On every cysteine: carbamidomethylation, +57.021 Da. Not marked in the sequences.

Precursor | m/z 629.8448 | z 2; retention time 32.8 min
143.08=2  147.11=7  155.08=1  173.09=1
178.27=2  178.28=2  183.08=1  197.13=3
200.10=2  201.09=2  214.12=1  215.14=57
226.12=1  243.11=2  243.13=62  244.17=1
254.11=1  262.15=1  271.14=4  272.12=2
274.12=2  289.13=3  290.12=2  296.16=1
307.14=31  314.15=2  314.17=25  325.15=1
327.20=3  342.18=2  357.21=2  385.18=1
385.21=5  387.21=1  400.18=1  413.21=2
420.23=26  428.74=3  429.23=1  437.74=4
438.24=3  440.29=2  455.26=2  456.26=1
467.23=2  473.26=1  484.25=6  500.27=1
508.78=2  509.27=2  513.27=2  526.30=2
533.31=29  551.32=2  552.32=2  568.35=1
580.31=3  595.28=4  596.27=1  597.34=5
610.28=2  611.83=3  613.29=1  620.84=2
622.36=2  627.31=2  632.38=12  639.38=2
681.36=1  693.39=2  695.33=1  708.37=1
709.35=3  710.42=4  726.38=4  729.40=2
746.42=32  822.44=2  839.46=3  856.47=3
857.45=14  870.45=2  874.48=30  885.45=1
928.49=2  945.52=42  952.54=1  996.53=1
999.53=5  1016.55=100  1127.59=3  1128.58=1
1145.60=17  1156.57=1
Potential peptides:
1) LEAAQNVLLCK, confident, 99%
Backbone bonds with an ion: 10 of 10 | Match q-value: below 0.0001 | Order taken from the database: none
Ions assigned: y1 = 147.11 | y2 = 307.14 | y3 = 420.23 | y4 = 533.31 | y5 = 632.38 | y6 = 746.42 | y7 = 874.48 | y7²⁺ = 437.74 | y8 = 945.52 | y8²⁺ = 473.26 | y9 = 1016.55 | y9²⁺ = 508.78 | y10 = 1145.60 | b2 = 243.13 | b3 = 314.17 | b4 = 385.21 | b5 = 513.27 | b6 = 627.31 | b7 = 726.38 | b8 = 839.46 | b9 = 952.54 | y2-H2O = 289.13 | y2-NH3 = 290.12 | y6-NH3 = 729.40 | y7-NH3 = 857.45 | y7-NH3²⁺ = 429.23 | y8-NH3 = 928.49 | y9-NH3 = 999.53 | y9-NH3²⁺ = 500.27 | y10-H2O = 1127.59 | y10-NH3 = 1128.58 | b3-H2O = 296.16 | b6-NH3 = 610.28 | b7-H2O = 708.37 | b7-NH3 = 709.35 | b8-NH3 = 822.44 | a2 = 215.14 | a4 = 357.21 | p-H2O²⁺ = 620.84 | int AA = 143.08 | int EA-CO = 173.09 | int EA-H2O = 183.08 | int AQ = 200.10 | int EA = 201.09 | int NV = 214.12 | int QN = 243.11 | int EAA-H2O = 254.11 | int AAQ = 271.14 | int EAA = 272.12 | int LC = 274.12 | int AQN = 314.15 | int NVL = 327.20 | int QNV = 342.18 | int AAQN = 385.18 | int LLC = 387.21 | int EAAQ = 400.18 | int AQNV = 413.21 | int NVLL = 440.29 | int QNVL = 455.26

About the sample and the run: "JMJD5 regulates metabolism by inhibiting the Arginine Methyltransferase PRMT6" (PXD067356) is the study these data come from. Organisms in this study: Homo sapiens and Mus musculus. Experimental condition: genotype: JMJD5 wild type. Protease: trypsin. Fragmentation by HCD; spectra measured on Orbitrap Fusion Lumos.